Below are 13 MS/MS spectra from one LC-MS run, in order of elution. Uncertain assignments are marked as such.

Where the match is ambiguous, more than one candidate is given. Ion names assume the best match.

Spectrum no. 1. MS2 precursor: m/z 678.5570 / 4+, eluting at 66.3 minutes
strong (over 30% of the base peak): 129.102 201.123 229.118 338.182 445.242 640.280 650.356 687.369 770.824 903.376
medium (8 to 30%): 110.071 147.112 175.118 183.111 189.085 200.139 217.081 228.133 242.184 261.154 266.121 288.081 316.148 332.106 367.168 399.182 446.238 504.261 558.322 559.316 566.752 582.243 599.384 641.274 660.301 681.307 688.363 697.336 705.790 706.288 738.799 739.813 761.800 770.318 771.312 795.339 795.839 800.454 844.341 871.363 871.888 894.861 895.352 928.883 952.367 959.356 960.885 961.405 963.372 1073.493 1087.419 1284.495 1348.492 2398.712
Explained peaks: 147.112: y1 +K; 261.154: y2 +N; 445.242: y4 +PS; 558.322: y5 +I; 687.369: y6 +E; 1073.493: y10; 266.121: b3 +GAH; 367.168: b4 +T; 566.752: b11^2+; 640.280: b12^2+ +M[+15.9949]; 705.790: b13^2+ +M; 770.318: b14^2+ +E; 963.372: b18^2+; 129.102: y1-18; 761.800: b14-17^2+; 288.081: internal DGD; 110.071: Imm-H; 706.288: b13^2+ isotope; 770.824: b14^2+ isotope
Hits:
1. GAHTIANNHTDM[+15.9949]MEVDGDVEIPSNK [85%]
2. GAHTIANNHTDMM[+15.9949]EVDGDVEIPSNK [10%]
Calculated monoisotopic mass: 2710.1963 Da
Order not shown by the fragments: G1-H3, I5-D11, D16-D18, P22-S23

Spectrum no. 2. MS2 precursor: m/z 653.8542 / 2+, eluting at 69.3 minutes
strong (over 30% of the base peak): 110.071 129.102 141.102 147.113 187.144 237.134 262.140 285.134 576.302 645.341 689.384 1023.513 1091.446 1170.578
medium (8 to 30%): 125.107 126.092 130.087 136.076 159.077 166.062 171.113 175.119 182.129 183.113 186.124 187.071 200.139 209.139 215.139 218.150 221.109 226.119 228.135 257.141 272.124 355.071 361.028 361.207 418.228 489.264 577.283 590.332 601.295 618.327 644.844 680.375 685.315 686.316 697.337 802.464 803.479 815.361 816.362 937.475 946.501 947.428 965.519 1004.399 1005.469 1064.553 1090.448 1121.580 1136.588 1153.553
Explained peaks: 147.113: y1 +K; 262.140: y2 +D; 361.207: y3 +V; 418.228: y4 +G; 489.264: y5 +A; 576.302: y6 +S; 689.384: y7 +L; 802.464: y8 +I; 965.519: y9 +Y; 1136.588: y11 +GN; 171.113: b1 +[+42.0106]-K; 228.135: b2 +G; 618.327: b5 +NYI; 946.501: b9; 129.102: y1-18; 130.087: y1-17; 601.295: b5-17; 200.139: a2; 590.332: a5; 644.844: p-18^2+; 645.341: p-17^2+; 272.124: internal GVD; 136.076: Imm-Y
Hits:
1. [+42.0106]-KGNYILSAGVDK [90%]
Calculated monoisotopic mass: 1305.6929 Da
Order not shown by the fragments: none

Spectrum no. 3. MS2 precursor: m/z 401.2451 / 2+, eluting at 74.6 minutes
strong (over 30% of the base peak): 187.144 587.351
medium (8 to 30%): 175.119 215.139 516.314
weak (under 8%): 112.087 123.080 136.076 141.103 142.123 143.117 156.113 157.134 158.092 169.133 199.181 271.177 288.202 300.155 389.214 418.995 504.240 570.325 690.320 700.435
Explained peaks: 175.119: y1 +R; 288.202: y2 +I; 516.314: y4 +DI; 587.351: y5 +A; 700.435: y6 +I; 215.139: b2 +TI; 158.092: y1-17; 271.177: y2-17; 570.325: y5-17; 187.144: a2; 300.155: internal IAD; 112.087: Imm-R-17
Hits:
1. TIADIIR [80%]

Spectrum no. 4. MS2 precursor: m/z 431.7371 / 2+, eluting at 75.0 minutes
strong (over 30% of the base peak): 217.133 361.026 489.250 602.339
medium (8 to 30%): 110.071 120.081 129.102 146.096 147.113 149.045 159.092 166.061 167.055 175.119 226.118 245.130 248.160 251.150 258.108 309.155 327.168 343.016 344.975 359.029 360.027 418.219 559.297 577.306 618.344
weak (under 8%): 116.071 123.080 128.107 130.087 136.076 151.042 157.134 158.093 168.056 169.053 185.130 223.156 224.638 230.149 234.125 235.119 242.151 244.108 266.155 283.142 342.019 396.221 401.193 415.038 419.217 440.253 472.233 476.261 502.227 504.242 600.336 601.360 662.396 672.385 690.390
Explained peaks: 147.113: y1 +K; 248.160: y2 +T; 618.344: y6; 245.130: b2 +[+26.0157]-AF; 502.227: b5 +EGA; 129.102: y1-18; 130.087: y1-17; 230.149: y2-18; 600.336: y6-18; 217.133: a2; 120.081: Imm-F
Hits:
1. [+26.0157]-AFEGAITK [55%]

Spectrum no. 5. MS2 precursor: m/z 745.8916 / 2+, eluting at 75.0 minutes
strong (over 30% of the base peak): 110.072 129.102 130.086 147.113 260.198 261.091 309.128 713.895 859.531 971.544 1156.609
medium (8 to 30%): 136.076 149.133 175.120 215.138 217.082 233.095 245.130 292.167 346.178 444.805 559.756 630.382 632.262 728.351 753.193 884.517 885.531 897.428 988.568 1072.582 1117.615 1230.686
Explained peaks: 147.113: y1 +K; 260.198: y2 +L; 630.382: y5 +EQI; 859.531: y7 +TK; 988.568: y8 +E; 1117.615: y9 +E; 1230.686: y10 +L; 261.091: b2 +[+42.0106]-MS; 632.262: b5 +LEE; 559.756: b9^2+; 129.102: y1-18; 130.086: y1-17; 971.544: y8-17; 233.095: a2; 346.178: a3
Hits:
1. [+42.0106]-MSLEETKEQILK [70%]

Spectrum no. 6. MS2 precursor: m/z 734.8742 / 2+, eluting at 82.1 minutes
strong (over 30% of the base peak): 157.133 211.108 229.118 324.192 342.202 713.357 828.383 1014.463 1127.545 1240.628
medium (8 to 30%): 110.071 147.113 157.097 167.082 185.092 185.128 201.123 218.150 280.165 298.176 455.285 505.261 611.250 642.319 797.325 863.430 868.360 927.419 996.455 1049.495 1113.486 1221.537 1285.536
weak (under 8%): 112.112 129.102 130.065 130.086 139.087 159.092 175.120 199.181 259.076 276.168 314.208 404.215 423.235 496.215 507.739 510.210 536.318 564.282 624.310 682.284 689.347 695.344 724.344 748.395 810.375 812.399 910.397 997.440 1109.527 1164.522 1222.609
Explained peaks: 147.113: y1 +K; 218.150: y2 +A; 404.215: y4 +GE; 505.261: y5 +T; 642.319: y6 +H; 713.357: y7 +A; 828.383: y8 +D; 1014.463: y9 +W; 507.739: y9^2+; 1127.545: y10 +I; 564.282: y10^2+; 1240.628: y11 +I; 229.118: b2 +[+26.0157]-TT; 342.202: b3 +I; 455.285: b4 +I; 129.102: y1-18; 130.086: y1-17; 624.310: y6-18; 695.344: y7-18; 810.375: y8-18; 996.455: y9-18; 997.440: y9-17; 1109.527: y10-18; 1222.609: y11-18; 211.108: b2-18; 324.192: b3-18; 201.123: a2; 314.208: a3; 510.210: internal WDAH; 110.071: Imm-H; 159.092: Imm-W
Hits:
1. [+26.0157]-TTIIWDAHTGEAK [90%]
Calculated monoisotopic mass: 1467.7358 Da
Order not shown by the fragments: T1-T2, G10-E11

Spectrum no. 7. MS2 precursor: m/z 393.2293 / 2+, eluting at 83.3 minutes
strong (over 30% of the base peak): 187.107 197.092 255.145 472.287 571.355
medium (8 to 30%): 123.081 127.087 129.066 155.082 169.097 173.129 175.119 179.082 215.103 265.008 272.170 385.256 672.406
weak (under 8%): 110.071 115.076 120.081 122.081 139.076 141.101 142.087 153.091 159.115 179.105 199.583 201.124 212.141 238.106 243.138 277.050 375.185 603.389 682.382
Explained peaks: 175.119: y1 +R; 385.256: y3 +PL; 472.287: y4 +S; 571.355: y5 +V; 215.103: b2 +VD; 197.092: b2-18; 187.107: a2
Hits:
1. VDVSPLR [90%]
Calculated monoisotopic mass: 784.4443 Da
Order not shown by the fragments: V1-D2, P5-L6

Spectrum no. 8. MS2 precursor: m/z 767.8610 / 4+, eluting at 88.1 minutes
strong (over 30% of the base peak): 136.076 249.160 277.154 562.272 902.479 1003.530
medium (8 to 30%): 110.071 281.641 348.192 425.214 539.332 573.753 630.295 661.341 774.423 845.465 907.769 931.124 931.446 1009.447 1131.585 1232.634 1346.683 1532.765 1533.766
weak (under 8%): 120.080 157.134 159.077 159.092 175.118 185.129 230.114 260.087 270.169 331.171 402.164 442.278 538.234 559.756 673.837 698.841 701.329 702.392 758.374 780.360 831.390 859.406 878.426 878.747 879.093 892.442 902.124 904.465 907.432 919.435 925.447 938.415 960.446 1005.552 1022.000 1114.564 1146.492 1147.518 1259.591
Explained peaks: 175.118: y1 +R; 442.278: y4 +PLG; 539.332: y5 +P; 270.169: y5^2+; 702.392: y6 +Y; 904.465: y8 +SD; 260.087: b3 +SGD; 402.164: b5 +AA; 1009.447: b19^2+; 120.080: Imm-F; 136.076: Imm-Y
Hits:
1. SGDAAIVDM[+15.9949]VPGK[+57.0215]PMC[+57.0215]VESFSDYPPLGR [15%]
2. SGDAAIVDM[+15.9949]VPGKPM[+57.0215]C[+57.0215]VESFSDYPPLGR [5%]
3. SGDAAIVD[+57.0215]MVPGKPM[+15.9949]C[+57.0215]VESFSDYPPLGR [5%]
4. SGDAAIVDM[+15.9949]VPGKPMC[+57.0215]VE[+57.0215]SFSDYPPLGR [5%]

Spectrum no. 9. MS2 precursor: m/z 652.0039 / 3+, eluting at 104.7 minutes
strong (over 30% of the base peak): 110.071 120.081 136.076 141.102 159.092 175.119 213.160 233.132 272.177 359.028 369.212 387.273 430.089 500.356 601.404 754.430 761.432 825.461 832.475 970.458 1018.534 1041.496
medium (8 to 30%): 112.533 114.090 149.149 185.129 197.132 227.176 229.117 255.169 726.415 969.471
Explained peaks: none
Hits: none found

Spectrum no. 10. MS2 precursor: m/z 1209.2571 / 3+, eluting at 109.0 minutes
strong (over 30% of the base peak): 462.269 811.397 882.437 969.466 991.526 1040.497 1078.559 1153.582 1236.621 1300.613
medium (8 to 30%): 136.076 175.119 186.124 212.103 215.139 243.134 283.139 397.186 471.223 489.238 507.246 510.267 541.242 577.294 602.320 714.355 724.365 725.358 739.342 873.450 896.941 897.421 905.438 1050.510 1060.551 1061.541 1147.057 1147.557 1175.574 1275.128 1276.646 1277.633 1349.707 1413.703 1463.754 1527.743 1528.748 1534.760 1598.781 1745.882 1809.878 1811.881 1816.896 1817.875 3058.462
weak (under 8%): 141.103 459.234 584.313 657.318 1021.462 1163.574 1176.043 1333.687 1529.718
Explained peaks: 175.119: y1 +R; 462.269: y4 +STV; 577.294: y5 +D; 724.365: y6 +F; 811.397: y7 +S; 882.437: y8 +A; 969.466: y9 +S; 1040.497: y10 +A; 1153.582: y11 +L; 1300.613: y12 +M[+15.9949]; 1413.703: y13 +L; 1527.743: y14 +N; 1598.781: y15 +A; 1809.878: y17 +PN; 905.438: y17^2+; 1147.057: y22^2+; 1175.574: y23^2+ +G; 243.134: b2 +EI; 507.246: b4 +YT; 991.526: b7 +IK[+57.0215]W; 1078.559: b8 +S; 1276.646: b10 +PT; 1333.687: b11 +G; 1816.896: b16; 1163.574: b21^2+; 1236.621: y12-64; 1349.707: y13-64; 1463.754: y14-64; 1745.882: y17-64; 873.450: y17-64^2+; 896.941: y17-17^2+; 489.238: b4-18; 602.320: b5-18; 1060.551: b8-18; 1061.541: b8-17; 215.139: a2; 212.103: internal NP; 283.139: internal PNA; 397.186: internal NPNA; 459.234: internal K[+57.0215]WS; 510.267: internal PNANL; 136.076: Imm-Y; 1147.557: y22^2+ isotope; 1528.748: y14 isotope
Hits:
1. EIYTIK[+57.0215]WSPTGPGTNNPNANLM[+15.9949]LASASFDSTVR [75%]

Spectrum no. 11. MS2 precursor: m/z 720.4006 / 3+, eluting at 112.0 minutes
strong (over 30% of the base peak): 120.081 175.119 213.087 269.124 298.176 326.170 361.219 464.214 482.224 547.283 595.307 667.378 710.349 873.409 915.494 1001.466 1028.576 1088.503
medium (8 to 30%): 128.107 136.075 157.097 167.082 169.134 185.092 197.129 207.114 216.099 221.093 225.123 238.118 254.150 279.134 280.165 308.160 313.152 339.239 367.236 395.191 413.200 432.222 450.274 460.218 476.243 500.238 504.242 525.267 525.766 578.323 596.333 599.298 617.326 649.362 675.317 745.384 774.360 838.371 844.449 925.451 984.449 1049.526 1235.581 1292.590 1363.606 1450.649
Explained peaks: 504.242: y4; 617.326: y5 +I; 745.384: y6 +Q; 844.449: y7 +V; 915.494: y8 +A; 1028.576: y9 +L; 197.129: b2 +[+26.0157]-LG; 254.150: b3 +G; 367.236: b4 +L; 667.378: b7 +TQA; 450.274: b5-18; 649.362: b7-18; 169.134: a2; 339.239: a4
Hits:
1. [+26.0157]-LGGLTQAPGNPVLAVQINQDK [90%]
Calculated monoisotopic mass: 2158.1746 Da
Order not shown by the fragments: L1-G2, T5-A7, P8-V12, N18-K21

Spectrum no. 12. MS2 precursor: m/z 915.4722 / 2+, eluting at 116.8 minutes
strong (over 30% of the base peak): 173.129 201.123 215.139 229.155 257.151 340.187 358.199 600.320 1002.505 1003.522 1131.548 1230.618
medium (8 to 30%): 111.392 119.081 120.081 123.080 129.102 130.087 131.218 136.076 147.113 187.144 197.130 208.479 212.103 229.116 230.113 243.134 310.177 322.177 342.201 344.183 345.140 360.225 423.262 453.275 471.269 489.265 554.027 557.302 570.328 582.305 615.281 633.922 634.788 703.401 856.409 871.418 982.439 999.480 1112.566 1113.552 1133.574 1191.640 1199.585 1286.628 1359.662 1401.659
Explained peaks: 147.113: y1 +K; 360.225: y3 +NV; 489.265: y4 +E; 703.401: y6 +TI; 1002.505: y9 +PSD; 1131.548: y10 +E; 1230.618: y11 +V; 1359.662: y12 +E; 257.151: b2 +[+42.0106]-TI; 358.199: b3 +T; 600.320: b5 +LE; 129.102: y1-18; 130.087: y1-17; 1113.552: y10-18; 340.187: b3-18; 453.275: b4-18; 582.305: b5-18; 229.155: a2; 187.144: internal IT-28; 197.130: internal IT-18; 201.123: internal EV-28; 215.139: internal IT; 229.116: internal EV; 243.134: internal LE; 342.201: internal LEV; 344.183: internal TLE
Hits:
1. [+42.0106]-TITLEVEPSDTIENVK [70%]

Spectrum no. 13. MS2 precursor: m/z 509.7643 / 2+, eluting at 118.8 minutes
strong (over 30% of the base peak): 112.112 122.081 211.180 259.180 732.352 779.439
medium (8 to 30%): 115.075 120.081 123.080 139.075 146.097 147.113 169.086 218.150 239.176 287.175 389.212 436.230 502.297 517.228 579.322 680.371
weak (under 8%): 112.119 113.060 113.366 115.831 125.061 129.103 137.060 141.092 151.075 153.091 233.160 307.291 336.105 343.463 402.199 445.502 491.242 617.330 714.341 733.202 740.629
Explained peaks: 147.113: y1 +K; 218.150: y2 +A; 389.212: y4 +GN; 502.297: y5 +L; 617.330: y6 +D; 732.352: y7 +D; 287.175: b2 +[+26.0157]-FL; 402.199: b3 +D; 517.228: b4 +D; 129.103: y1-18; 714.341: y7-18; 146.097: a1; 259.180: a2; 120.081: Imm-F
Hits:
1. [+26.0157]-FLDDLGNAK [70%]

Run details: Species of origin: Mus musculus. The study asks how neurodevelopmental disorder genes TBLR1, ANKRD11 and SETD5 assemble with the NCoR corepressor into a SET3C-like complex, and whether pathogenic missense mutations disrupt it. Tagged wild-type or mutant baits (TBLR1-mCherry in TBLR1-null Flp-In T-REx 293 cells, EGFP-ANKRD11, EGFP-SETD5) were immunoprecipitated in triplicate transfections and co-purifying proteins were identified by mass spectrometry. Experimental condition: strain: Flp-In T-REx 293; material: cells; genotype: TBLR1 knockout; treatment: bait: wild-type TBLR1-mCherry. The sample was digested using trypsin. Peptide fragmentation: HCD.